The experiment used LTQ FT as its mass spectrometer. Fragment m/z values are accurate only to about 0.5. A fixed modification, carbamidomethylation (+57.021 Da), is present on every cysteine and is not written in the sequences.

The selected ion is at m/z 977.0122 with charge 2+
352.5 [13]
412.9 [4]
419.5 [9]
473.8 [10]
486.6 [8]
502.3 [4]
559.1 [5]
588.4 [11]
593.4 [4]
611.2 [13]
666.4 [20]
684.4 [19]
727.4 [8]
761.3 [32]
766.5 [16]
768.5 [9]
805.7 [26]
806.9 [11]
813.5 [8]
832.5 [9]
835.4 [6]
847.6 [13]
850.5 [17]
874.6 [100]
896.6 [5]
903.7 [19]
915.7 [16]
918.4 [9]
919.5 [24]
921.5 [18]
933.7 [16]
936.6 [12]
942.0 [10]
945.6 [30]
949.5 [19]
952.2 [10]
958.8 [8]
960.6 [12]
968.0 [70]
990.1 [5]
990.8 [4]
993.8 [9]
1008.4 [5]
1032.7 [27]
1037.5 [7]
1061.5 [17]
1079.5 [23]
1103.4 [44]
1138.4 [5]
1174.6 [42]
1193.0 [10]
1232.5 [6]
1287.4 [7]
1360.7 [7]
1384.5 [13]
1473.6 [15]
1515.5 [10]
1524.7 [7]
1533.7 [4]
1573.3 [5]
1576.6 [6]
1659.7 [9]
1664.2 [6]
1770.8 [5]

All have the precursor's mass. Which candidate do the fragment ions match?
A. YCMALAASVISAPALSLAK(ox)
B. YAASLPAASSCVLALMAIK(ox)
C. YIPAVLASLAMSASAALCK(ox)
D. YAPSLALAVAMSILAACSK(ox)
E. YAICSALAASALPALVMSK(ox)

Option E, YAICSALAASALPALVMSK(ox). Matches (b and y ions) = 0 for A, 4 for B, 1 for C, 1 for D and 18 for E.

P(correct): 0.99
Peak annotations: 473.8 -> y9(2+), 593.4 -> y5, 666.4 -> b6, 761.3 -> y7, 832.5 -> b8-H2O, 850.5 -> b8, 874.6 -> y8, 921.5 -> b9, 945.6 -> y9, 968.0 -> parent-H2O(2+), 1008.4 -> b10, 1032.7 -> y10, 1061.5 -> b11-H2O, 1079.5 -> b11, 1103.4 -> y11, 1174.6 -> y12, 1360.7 -> b14, 1473.6 -> b15